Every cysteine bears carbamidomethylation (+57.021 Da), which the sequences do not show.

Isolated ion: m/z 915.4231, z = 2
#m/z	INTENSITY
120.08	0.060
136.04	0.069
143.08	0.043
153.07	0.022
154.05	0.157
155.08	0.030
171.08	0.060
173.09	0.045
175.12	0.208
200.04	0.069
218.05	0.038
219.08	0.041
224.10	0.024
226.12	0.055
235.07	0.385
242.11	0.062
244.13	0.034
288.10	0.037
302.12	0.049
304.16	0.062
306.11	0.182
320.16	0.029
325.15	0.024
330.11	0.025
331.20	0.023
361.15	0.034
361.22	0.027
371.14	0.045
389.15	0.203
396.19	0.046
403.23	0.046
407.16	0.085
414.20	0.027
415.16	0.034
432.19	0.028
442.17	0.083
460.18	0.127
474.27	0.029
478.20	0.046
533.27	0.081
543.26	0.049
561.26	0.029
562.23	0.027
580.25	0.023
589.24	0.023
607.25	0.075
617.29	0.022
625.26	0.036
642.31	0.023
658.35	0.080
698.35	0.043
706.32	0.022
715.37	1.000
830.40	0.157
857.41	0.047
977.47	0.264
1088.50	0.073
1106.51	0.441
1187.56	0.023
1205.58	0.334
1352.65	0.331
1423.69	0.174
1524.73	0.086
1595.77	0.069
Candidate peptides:
  SM[Oxidation]ATAFVEFDGPSAVER (prob. 99%)
Modified residues: oxidation on M2 | Formula: C79H120N20O28S | Precursor mass error: +0.8 ppm | Intensity explained: 82% | Cleavages seen: 14 of 16 | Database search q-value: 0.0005 | Observed mass: 1828.832 Da
Matched peaks: 175.12 = y(1); 304.16 = y(2); 403.23 = y(3); 474.27 = y(4); 658.35 = y(6); 715.37 = y(7); 830.40 = y(8); 977.47 = y(9); 1106.51 = y(10); 1205.58 = y(11); 1352.65 = y(12); 1423.69 = y(13); 1524.73 = y(14); 1595.77 = y(15); 235.07 = b(2); 306.11 = b(3); 407.16 = b(4); 478.20 = b(5); 625.26 = b(6); 698.35 = y(7)-NH3; 1088.50 = y(10)-H2O; 1187.56 = y(11)-H2O; 171.08 = b(2)-CH4SO; 242.11 = b(3)-CH4SO; 288.10 = b(3)-H2O; 389.15 = b(4)-H2O; 414.20 = b(5)-CH4SO; 460.18 = b(5)-H2O; 561.26 = b(6)-CH4SO; 607.25 = b(6)-H2O; 706.32 = b(7)-H2O; 155.08 = internal-GP; 173.09 = internal-AT; 219.08 = internal-M[Oxidation]A; 226.12 = internal-ATA-H2O; 244.13 = internal-ATA; 320.16 = internal-TAF; 120.08 = immonium F

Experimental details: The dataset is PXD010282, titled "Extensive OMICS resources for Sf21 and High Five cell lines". Organisms in this study: Spodoptera frugiperda and Trichoplusia ni. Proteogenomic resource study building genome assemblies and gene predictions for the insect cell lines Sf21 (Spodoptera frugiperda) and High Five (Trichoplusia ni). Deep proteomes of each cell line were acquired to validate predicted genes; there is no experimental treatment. Experimental condition: strain: Sf21; material: cells; extract: tryptic peptides, high pH reversed-phase prefractionated; method: MaxQuant Andromeda peak list, HCD FTMS. The proteins were cleaved with trypsin. Note that fragments of known charge are reported as if singly charged.